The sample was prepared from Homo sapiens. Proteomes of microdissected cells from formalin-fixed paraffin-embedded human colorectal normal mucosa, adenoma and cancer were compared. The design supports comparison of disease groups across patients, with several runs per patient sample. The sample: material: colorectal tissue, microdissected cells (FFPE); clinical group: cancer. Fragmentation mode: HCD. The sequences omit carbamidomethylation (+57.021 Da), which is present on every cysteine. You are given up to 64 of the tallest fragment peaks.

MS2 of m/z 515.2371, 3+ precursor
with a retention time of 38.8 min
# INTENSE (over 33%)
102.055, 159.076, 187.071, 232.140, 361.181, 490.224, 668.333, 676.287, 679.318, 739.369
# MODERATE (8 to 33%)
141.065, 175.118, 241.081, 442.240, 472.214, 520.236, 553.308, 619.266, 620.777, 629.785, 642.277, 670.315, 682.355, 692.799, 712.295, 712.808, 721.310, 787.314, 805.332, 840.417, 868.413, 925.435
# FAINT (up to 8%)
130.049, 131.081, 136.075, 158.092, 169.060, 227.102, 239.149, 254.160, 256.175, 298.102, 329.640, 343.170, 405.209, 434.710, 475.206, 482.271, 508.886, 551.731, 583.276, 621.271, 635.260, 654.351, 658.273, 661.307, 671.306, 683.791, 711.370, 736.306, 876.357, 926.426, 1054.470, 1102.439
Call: DAVRPEAEGEEEGR
Confidence in the match: 99%
Modifications: none | Molecular formula: C61H98N20O27 | Precursor error: -1.0 ppm | Backbone bonds with an ion: 11 of 13 | Organism: Homo sapiens | Order not fixed by the main ion series: D1-A2, P5-E6
Ions assigned: 102.055 = E immonium | 158.092 = y1-NH3 | 159.076 = a2 | 169.060 = b2-H2O | 175.118 = y1 | 187.071 = b2 | 227.102 = internal PE | 232.140 = y2 | 254.160 = internal RP | 256.175 = internal VR | 329.640 = y6-H2O^2 | 343.170 = y3-H2O | 361.181 = y3 | 434.710 = b8^2 | 442.240 = b4 | 472.214 = y4-H2O | 482.271 = internal VRPE | 490.224 = y4 | 551.731 = y10^2 | 619.266 = y5 | 620.777 = y11-H2O^2 | 621.271 = y11-NH3^2 | 629.785 = y11^2 | 658.273 = y6-H2O | 668.333 = b6 | 670.315 = y12-H2O^2 | 676.287 = y6 | 679.318 = y12^2 | 739.369 = b7 | 787.314 = y7-H2O | 805.332 = y7 | 840.417 = a8 | 868.413 = b8 | 925.435 = b9 | 1054.470 = b10